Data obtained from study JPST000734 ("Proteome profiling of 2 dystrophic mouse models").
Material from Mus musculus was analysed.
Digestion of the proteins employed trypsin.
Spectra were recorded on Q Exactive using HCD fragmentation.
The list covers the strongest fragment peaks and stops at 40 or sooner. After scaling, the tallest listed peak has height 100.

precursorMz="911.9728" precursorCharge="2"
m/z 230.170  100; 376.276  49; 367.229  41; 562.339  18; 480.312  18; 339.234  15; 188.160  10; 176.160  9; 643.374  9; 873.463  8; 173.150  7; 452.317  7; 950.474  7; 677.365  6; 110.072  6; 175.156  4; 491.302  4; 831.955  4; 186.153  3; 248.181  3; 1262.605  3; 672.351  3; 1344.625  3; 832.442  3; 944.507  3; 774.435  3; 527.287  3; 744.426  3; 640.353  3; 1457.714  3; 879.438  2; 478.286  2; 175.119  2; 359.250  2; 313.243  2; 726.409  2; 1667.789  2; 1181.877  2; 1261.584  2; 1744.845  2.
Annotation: 110.07 (imm. H) | 230.17 (tag ion) | 339.23 (a(1)) | 359.25 (y(1)-NH3) | 367.23 (b(1)) | 376.28 (y(1)) | 452.32 (a(2)) | 480.31 (b(2)) | 491.30 (y(2)) | 562.34 (y(3)) | 643.37 (b(3)) | 677.37 (y(4)) | 726.41 (b(4)-H2O) | 744.43 (b(4)) | 873.46 (b(5)) | 879.44 (y(5)) | 944.51 (b(6)) | 950.47 (y(6))
Proposed peptide: [TMT6plex]-HLYTEAW[Oxidation]DADK[TMT6plex] (0.90)
Mods: a TMT 6/10/11-plex tag on the N-terminus, oxidation on W7 and a TMT 6/10/11-plex tag on K11
Formula: C77[13C]8H125N17[15N]2O25
Calculated monoisotopic mass: 1821.9303 Da
Protein match: Nebulin (Neb, A0A571BF58)
Neutral mass: 1821.931 Da